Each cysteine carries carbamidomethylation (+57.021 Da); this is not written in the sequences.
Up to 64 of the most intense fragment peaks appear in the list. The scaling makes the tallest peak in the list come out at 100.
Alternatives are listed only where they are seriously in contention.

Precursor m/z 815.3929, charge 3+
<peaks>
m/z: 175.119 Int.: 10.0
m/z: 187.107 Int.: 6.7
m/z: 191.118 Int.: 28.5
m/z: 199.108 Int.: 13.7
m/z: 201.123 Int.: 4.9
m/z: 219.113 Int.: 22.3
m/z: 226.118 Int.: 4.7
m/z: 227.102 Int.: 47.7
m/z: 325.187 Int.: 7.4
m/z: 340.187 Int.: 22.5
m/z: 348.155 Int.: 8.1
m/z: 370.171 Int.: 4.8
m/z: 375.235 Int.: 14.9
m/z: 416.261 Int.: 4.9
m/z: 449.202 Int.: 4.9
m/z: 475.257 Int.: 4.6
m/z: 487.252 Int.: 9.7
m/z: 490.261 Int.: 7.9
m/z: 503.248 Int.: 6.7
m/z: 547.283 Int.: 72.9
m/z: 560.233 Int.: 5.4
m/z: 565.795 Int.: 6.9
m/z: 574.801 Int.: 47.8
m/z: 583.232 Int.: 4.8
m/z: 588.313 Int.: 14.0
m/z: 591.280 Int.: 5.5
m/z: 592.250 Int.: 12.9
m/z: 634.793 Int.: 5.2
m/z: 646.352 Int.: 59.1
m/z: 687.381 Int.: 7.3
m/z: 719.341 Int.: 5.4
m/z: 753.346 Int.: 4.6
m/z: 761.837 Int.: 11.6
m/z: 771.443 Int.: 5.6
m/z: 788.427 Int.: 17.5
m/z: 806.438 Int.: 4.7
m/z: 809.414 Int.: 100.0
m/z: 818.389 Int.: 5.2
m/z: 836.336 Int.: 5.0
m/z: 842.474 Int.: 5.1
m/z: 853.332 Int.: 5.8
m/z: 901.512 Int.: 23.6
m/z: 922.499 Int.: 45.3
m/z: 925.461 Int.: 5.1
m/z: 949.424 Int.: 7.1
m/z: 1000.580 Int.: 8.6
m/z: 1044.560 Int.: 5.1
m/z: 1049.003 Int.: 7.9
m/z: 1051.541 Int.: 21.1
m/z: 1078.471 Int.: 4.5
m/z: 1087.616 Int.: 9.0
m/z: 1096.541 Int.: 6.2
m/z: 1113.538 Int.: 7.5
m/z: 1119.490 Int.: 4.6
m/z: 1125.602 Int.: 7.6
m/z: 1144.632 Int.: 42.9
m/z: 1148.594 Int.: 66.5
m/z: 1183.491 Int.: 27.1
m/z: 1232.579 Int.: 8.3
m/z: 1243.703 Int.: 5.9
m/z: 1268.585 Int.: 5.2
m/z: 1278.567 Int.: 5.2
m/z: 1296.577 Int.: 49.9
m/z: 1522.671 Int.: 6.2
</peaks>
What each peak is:
* 175.12 = y(1)
* 375.24 = y(3)
* 490.26 = y(4)
* 547.28 = y(5)
* 646.35 = y(6)
* 809.41 = y(7)
* 922.50 = y(8)
* 1051.54 = y(9)
* 1148.59 = y(10)
* 574.80 = y(10) 2+
* 1049.00 = y(18) 2+
* 1113.54 = y(19) 2+
* 219.11 = b(2)
* 348.16 = b(3)
* 449.20 = b(4)
* 853.33 = b(7)
* 1183.49 = b(10)
* 592.25 = b(10) 2+
* 1296.58 = b(11)
* 1522.67 = b(13)
* 761.84 = b(13) 2+
* 818.39 = b(14) 2+
* 565.80 = y(10)-H2O 2+
* 925.46 = y(16)-NH3 2+
* 560.23 = b(5)-H2O
* 1119.49 = b(10)-CH4SO
* 1232.58 = b(11)-CH4SO
* 1278.57 = b(11)-H2O
* 191.12 = a(2)
* 1268.59 = a(11)
* 199.11 = int(PE-CO)
* 201.12 = int(TV)
* 227.10 = int(PE)
* 340.19 = int(LPE)
* 503.25 = int(PEIY)
Assignment: AFETEQM[Oxidation]KSDLPEIYVGDTVR
Estimated probability: 99%
PTMs: oxidation on M7; Explained intensity: 76%; Neutral mass: 2443.157 Da; Residues whose order the peaks leave open: A1-F2, E5-M7, K8-D10, T19-V20

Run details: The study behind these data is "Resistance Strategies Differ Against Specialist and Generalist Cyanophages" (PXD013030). The sample: organism: Synechococcus; treatment: cyanophage infection. The protein sample was treated with trypsin for digestion. These are HCD spectra acquired on Q Exactive.